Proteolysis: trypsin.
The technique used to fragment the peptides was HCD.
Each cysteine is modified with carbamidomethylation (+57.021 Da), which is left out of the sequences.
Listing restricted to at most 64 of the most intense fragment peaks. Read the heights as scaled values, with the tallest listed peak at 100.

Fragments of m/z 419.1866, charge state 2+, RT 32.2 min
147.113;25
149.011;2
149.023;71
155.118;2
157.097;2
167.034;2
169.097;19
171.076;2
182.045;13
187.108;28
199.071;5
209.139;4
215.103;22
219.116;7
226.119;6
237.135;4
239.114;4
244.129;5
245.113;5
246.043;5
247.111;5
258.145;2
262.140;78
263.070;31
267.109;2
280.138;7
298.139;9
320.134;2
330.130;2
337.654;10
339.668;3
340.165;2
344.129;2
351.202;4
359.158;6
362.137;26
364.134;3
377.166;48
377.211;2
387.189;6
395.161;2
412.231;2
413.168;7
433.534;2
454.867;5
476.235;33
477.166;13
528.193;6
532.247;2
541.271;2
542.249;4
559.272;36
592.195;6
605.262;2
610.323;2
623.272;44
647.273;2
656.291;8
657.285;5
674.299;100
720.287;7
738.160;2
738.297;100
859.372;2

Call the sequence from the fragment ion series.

At charge 2+, a precursor m/z of 419.1866 gives a neutral mass of 836.359 Da.

y ions read from the C-terminal end; the starting point is water plus a proton (19.018):
y1 147.113: +128.095 = K
y2 262.140: +115.027 = D
y3 377.166: +115.026 = D
y4 476.235: +99.069 = V
y5 623.272: +147.037 = M(+15.99)
y6 738.297: +115.025 = D
From the last y ion to the whole peptide (MH+): 99.07 = V

From a start of one proton (1.007), the b ions read from the N-terminal end:
b2 215.103: +214.096 = a gap that may be D + V (this step gives no order)
b3 362.137: +147.034 = M(+15.99)

The matched peptide reads VDM[Oxidation]VDDK and has a calculated mass of 836.359 Da.

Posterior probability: 99%
Peak labels: 738.30 y6, 674.30 y6-CH4SO, 262.14 y2, 377.17 y3, 623.27 y5, 559.27 y5-CH4SO, 476.24 y4, 263.07 internal DM[Oxidation], 187.11 a2, 362.14 b3, 147.11 y1, 215.10 b2, 477.17 internal DM[Oxidation]VD, 298.14 b3-CH4SO, 219.12 internal M[Oxidation]V-CO, 720.29 y6-H2O, 387.19 precursor-CH4SO²⁺, 359.16 y3-H2O, 247.11 internal M[Oxidation]V, 245.11 y2-NH3, 244.13 y2-H2O, 605.26 y5-H2O, 330.13 internal VDD, 344.13 b3-H2O